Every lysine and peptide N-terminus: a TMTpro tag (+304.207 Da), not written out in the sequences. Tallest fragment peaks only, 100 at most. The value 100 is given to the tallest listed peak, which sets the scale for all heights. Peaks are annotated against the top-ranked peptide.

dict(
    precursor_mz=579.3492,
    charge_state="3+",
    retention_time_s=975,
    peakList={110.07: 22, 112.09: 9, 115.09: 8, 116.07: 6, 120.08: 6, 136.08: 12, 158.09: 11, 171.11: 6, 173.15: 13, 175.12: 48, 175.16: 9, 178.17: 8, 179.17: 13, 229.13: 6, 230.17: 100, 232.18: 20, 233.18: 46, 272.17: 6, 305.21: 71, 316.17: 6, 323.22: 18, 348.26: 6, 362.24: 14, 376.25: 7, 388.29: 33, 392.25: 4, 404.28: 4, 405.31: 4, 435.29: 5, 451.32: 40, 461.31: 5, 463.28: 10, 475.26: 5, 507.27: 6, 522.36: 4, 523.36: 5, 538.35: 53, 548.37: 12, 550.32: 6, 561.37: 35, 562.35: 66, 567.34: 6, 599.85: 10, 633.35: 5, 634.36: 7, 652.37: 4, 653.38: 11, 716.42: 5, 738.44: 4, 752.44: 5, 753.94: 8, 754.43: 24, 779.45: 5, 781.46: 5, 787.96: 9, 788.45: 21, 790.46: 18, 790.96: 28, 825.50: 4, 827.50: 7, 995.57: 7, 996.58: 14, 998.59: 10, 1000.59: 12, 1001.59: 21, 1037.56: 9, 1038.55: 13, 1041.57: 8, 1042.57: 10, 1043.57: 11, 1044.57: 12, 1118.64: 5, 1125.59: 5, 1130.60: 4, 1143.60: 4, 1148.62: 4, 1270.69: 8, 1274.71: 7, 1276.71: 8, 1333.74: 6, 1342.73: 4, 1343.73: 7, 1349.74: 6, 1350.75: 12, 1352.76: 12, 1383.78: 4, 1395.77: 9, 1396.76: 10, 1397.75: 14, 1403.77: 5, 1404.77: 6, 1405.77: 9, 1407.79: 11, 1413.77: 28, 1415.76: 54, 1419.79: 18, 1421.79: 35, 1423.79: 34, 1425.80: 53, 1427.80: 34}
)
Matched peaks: y1 +K 451.32, y2 +S 538.35, y3 +D 653.38, y4 +T 754.43, b1 +G 362.24, b2 +T 463.28, b3 +S 550.32, b6²⁺ +KTD 599.85, b7-H2O²⁺ 634.36, a2 435.29, tag ion 305.21
Interpretation: GTSKTDSK - good, 90%
PTMs: only the fixed ones
Formula: C56[13C]21H133N13[15N]6O24
Share of listed intensity explained: 17%
Protein match: Serine/arginine-rich splicing factor 10 (SRSF10, O75494)
Precursor neutral mass: 1735.026 Da
Order not shown by the fragments: none

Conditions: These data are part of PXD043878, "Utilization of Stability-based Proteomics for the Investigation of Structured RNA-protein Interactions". The sample was obtained from Homo sapiens. Sample details: strain: LNCaP; material: nuclear lysate. For digestion, trypsin was used. Instrument: Orbitrap Exploris 480; fragmentation: HCD.